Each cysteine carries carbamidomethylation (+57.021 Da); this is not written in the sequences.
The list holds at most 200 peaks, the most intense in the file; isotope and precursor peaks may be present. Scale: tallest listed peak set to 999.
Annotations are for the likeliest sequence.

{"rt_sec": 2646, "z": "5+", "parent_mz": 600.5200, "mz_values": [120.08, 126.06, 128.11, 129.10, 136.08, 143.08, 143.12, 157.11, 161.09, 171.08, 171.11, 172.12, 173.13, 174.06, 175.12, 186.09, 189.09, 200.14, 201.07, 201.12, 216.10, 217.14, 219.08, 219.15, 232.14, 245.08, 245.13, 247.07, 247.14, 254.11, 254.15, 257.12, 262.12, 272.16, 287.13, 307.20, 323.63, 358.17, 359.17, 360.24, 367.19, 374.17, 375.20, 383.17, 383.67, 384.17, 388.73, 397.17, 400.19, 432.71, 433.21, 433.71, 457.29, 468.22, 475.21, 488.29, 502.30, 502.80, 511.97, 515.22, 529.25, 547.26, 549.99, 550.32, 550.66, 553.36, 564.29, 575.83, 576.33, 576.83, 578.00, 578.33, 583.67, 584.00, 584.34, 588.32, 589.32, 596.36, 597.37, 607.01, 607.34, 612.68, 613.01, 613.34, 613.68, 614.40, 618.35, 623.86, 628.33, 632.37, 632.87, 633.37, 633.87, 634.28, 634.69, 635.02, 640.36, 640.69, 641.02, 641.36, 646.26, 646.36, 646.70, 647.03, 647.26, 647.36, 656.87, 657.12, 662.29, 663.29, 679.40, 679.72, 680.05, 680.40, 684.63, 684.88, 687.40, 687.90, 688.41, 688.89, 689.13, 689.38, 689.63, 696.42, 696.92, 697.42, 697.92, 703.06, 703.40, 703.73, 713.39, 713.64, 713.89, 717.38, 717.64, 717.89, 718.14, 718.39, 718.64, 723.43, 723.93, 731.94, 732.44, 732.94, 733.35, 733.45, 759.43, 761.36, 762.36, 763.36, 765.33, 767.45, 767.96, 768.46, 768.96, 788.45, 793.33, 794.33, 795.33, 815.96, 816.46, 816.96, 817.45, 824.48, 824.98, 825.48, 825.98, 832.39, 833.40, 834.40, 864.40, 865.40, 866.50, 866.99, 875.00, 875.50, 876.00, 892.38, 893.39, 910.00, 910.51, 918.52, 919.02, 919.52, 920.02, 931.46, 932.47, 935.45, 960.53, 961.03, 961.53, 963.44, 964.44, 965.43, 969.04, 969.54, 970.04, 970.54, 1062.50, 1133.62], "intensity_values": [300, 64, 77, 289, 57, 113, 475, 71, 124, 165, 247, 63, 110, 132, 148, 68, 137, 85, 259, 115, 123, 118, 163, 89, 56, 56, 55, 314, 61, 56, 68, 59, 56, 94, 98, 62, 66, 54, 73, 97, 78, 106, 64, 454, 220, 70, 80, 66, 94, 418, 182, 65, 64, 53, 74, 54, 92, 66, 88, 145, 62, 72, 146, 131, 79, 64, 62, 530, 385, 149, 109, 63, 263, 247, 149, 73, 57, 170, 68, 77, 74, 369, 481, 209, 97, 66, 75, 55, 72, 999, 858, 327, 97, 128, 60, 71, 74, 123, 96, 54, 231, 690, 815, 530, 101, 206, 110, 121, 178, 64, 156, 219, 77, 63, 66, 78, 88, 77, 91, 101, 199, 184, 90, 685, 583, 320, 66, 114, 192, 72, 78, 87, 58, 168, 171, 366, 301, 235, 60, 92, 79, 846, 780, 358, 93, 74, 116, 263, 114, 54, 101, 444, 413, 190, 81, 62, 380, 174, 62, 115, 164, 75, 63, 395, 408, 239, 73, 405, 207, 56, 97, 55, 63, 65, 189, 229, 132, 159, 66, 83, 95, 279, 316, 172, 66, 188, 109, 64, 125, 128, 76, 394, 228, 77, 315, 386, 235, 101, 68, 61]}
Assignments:
* 175.12 = y1
* 232.14 = y2
* 360.24 = y3
* 307.20 = y5 2+
* 388.73 = y6 2+
* 502.30 = y8 2+
* 575.83 = y9 2+
* 632.37 = y10 2+
* 696.42 = y11 2+
* 731.94 = y12 2+
* 488.29 = y12 3+
* 767.45 = y13 2+
* 511.97 = y13 3+
* 824.48 = y14 2+
* 549.99 = y14 3+
* 875.00 = y15 2+
* 583.67 = y15 3+
* 918.52 = y16 2+
* 612.68 = y16 3+
* 969.04 = y17 2+
* 646.36 = y17 3+
* 703.06 = y19 3+
* 247.07 = b2
* 646.26 = b5
* 323.63 = b5 2+
* 793.33 = b6
* 397.17 = b6 2+
* 963.44 = b8
* 1062.50 = b9
* 157.11 = y1-H2O
* 596.36 = y5-NH3
* 759.43 = y6-NH3
* 1133.62 = y9-NH3
* 623.86 = y10-NH3 2+
* 723.43 = y12-NH3 2+
* 815.96 = y14-NH3 2+
* 910.00 = y16-NH3 2+
* 960.53 = y17-NH3 2+
* 219.08 = a2
* 765.33 = a6
* 935.45 = a8
* 143.08 = internal AA
* 143.12 = internal VA-CO
* 161.09 = internal TS-CO
* 171.08 = internal TS-H2O
* 171.11 = internal VA
* 173.13 = internal VT-CO
* 186.09 = internal NA
* 189.09 = internal TS
* 200.14 = internal AK
* 201.12 = internal VT
* 216.10 = internal TN
* 219.15 = internal FV-CO
* 245.08 = internal DE
* 247.14 = internal FV
* 257.12 = internal NAA
* 262.12 = internal FN
* 272.16 = internal AVT
* 287.13 = internal TNA
* 358.17 = internal TNAA
* 374.17 = internal STNA
* 375.20 = internal IFN
* 400.19 = internal ENR
* 515.22 = internal DENR
* 547.26 = internal ENRF
* 120.08 = F immonium
* 136.08 = Y immonium
* 172.12 = internal VA iso1
* 502.80 = y8 2+ iso1
* 550.32 = y14 3+ iso1
* 550.66 = y14 3+ iso2
* 576.33 = y9 2+ iso1
* 576.83 = y9 2+ iso2
* 584.00 = y15 3+ iso1
* 584.34 = y15 3+ iso2
* 597.37 = y5-NH3 iso1
* 613.01 = y16 3+ iso1
* 613.34 = y16 3+ iso2
* 613.68 = y16 3+ iso3
* 632.87 = y10 2+ iso1
* 633.37 = y10 2+ iso2
* 633.87 = y10 2+ iso3
* 646.70 = y17 3+ iso1
* 647.03 = y17 3+ iso2
* 647.36 = y17 3+ iso3
* 696.92 = y11 2+ iso1
* 697.42 = y11 2+ iso2
* 697.92 = y11 2+ iso3
* 723.93 = y12-NH3 2+ iso1
* 732.44 = y12 2+ iso1
* 732.94 = y12 2+ iso2
* 767.96 = y13 2+ iso1
* 768.46 = y13 2+ iso2
* 768.96 = y13 2+ iso3
* 794.33 = b6 iso1
* 795.33 = b6 iso2
* 816.46 = y14-NH3 2+ iso1
* 816.96 = y14-NH3 2+ iso2
* 824.98 = y14 2+ iso1
* 825.48 = y14 2+ iso2
* 825.98 = y14 2+ iso3
* 875.50 = y15 2+ iso1
* 876.00 = y15 2+ iso2
* 910.51 = y16-NH3 2+ iso1
* 919.02 = y16 2+ iso1
* 919.52 = y16 2+ iso2
* 920.02 = y16 2+ iso3
* 961.03 = y17-NH3 2+ iso1
* 961.53 = y17-NH3 2+ iso2
* 964.44 = b8 iso1
* 965.43 = b8 iso2
* 969.54 = y17 2+ iso1
* 970.04 = y17 2+ iso2
* 970.54 = y17 2+ iso3
Matches: {"MDENRFVAVTSTNAAKIFNLYPRKGR": "99%"}
Chemical formula: C132H212N40O38S | Explained intensity: 70% | Cleavages seen: 20 of 25 | Taxon: Homo sapiens

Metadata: Species of origin: Homo sapiens. Enzyme: trypsin. Which fragmentation method? HCD.